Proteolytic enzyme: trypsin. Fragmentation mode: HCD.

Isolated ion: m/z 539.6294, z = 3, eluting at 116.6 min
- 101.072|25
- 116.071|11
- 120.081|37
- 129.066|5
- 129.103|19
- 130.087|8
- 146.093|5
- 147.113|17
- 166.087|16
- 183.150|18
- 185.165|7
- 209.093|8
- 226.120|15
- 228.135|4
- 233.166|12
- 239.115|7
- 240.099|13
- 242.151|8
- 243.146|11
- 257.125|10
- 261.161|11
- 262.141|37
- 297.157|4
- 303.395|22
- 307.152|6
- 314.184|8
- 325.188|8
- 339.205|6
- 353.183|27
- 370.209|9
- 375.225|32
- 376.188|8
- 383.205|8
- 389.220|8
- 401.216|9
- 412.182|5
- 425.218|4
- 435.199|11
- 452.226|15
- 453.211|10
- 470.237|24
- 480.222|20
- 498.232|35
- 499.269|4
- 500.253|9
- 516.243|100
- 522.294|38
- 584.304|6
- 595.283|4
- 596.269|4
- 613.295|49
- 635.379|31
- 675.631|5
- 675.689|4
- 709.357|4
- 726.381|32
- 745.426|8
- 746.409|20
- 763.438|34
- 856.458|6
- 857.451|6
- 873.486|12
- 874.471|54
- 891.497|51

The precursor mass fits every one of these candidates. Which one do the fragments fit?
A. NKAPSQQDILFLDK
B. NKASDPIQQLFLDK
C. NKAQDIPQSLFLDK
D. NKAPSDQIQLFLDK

NKASDPIQQLFLDK (B). Tally of matched b and y ions: 7 for A, 14 for B, 7 for C and 10 for D.

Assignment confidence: firm
Ions assigned: b5 at 516.24; y7-NH3 at 874.47; y7 at 891.50; b6 at 613.30; y4 at 522.29; y2 at 262.14; F immonium at 120.08; b5-H2O at 498.23; y6 at 763.44; y3 at 375.23; b7 at 726.38; y5 at 635.38; Q immonium at 101.07; y6-NH3 at 746.41; y1-H2O at 129.10; y1 at 147.11; b2-NH3 at 226.12; y7-H2O at 873.49; int. LF-CO at 233.17; int. LF at 261.16; b2 at 243.15; int. QQ at 257.13; b4 at 401.22; int. IQQ at 370.21; y1-NH3 at 130.09; int. FLD at 376.19; y6-H2O at 745.43; b4-H2O at 383.21; b3 at 314.18; int. QLF at 389.22; int. IQ at 242.15; int. PIQ at 339.21; b6^2 at 307.15; b3-NH3 at 297.16; b6-NH3 at 596.27; b7-NH3 at 709.36; b6-H2O at 595.28